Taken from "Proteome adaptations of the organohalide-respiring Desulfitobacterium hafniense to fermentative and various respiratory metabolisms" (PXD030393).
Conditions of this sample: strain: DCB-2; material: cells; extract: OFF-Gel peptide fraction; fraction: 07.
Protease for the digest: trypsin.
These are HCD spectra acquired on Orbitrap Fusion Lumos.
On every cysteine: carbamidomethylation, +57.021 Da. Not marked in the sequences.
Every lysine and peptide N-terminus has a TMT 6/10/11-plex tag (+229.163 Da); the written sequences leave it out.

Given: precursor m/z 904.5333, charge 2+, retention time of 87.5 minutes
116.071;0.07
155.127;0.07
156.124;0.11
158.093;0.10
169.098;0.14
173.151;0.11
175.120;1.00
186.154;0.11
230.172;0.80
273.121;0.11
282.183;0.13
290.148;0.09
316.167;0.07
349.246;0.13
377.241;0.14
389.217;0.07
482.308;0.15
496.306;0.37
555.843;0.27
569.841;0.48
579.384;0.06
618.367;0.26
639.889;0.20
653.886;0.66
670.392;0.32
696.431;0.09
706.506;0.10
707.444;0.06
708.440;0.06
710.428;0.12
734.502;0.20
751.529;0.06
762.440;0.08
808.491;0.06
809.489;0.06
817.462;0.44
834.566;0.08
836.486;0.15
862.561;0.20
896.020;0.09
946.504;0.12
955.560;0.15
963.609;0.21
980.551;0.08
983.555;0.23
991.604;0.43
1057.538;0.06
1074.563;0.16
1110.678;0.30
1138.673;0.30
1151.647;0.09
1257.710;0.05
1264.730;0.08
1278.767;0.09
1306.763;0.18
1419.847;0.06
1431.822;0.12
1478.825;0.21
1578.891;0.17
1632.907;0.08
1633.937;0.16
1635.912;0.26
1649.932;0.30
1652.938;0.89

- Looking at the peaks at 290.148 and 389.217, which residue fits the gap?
  Spacing 99.069 -> valine (V), residue mass 99.068.

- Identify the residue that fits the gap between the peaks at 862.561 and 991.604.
  The difference is 129.043, which corresponds to glutamate (E), residue mass 129.043.

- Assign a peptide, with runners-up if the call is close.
  FKQEFPAIVDR
Confidence: near certain, 99%

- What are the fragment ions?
  175.120 = y1 | 230.172 = cleaved tag | 653.886 = b7^2 | 569.841 = b5^2 | 817.462 = y7 | 991.604 = b4 | 670.392 = y6 | 1138.673 = b5 | 1110.678 = a5 | 618.367 = b6^2 | 963.609 = a4 | 734.502 = b2 | 862.561 = b3 | 1306.763 = b7 | 1074.563 = y9 | 1633.937 = b10 | 377.241 = b1 | 169.098 = int PA | 282.183 = int PAI | 349.246 = a1 | 710.428 = b8^2 | 946.504 = y8 | 1431.822 = y10 | 273.121 = y2-NH3 | 158.093 = y1-NH3 | 706.506 = a2 | 1278.767 = a7 | 290.148 = y2 | 896.020 = parent-NH3^2 | 834.566 = a3 | 762.440 = int KQEF | 389.217 = y3 | 316.167 = int FPA | 1419.847 = b8 | 1057.538 = y9-NH3

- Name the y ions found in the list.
  y1, y2, y3, y6, y7, y8, y9 and y10.